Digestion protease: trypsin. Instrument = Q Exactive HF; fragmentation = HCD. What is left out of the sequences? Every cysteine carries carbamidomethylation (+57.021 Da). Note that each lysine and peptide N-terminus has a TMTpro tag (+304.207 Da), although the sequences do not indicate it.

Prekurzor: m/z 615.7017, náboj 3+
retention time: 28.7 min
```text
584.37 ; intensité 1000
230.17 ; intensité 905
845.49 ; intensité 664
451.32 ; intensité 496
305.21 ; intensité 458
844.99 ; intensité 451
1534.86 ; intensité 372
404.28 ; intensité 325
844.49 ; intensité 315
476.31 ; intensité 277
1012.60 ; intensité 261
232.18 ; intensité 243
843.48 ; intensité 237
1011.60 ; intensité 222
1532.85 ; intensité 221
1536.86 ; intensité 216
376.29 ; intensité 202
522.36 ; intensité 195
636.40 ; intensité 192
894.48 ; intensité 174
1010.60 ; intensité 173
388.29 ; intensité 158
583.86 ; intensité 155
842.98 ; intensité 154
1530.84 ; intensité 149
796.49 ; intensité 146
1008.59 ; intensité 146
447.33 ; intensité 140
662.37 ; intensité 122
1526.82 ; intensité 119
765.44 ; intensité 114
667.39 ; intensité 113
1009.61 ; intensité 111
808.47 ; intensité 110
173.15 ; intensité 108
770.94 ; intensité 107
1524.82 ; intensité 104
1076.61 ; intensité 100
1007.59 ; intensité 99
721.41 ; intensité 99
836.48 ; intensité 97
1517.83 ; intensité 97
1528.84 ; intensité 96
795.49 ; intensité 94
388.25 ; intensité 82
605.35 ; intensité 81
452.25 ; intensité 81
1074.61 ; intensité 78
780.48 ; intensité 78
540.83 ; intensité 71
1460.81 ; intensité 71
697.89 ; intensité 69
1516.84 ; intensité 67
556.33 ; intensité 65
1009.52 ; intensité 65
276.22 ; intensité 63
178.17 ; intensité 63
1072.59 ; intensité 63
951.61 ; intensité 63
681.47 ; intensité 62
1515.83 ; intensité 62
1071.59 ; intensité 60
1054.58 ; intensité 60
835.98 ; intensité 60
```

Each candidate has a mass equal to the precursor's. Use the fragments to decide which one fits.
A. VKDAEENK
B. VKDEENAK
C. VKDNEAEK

Select B (VKDEENAK). Matching the b and y ions to the spectrum gives 8 for A, 14 for B and 8 for C.

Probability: 99%
Explained peaks:
305.21  tag ion
376.29  a1
404.28  b1
451.32  y1
476.31  b3(2+)
522.36  y2
540.83  b4(2+)
605.35  b5(2+)
636.40  y3
662.37  b6(2+)
697.89  b7(2+)
721.41  y7(2+)
765.44  y4
894.48  y5
951.61  b3
1009.52  y6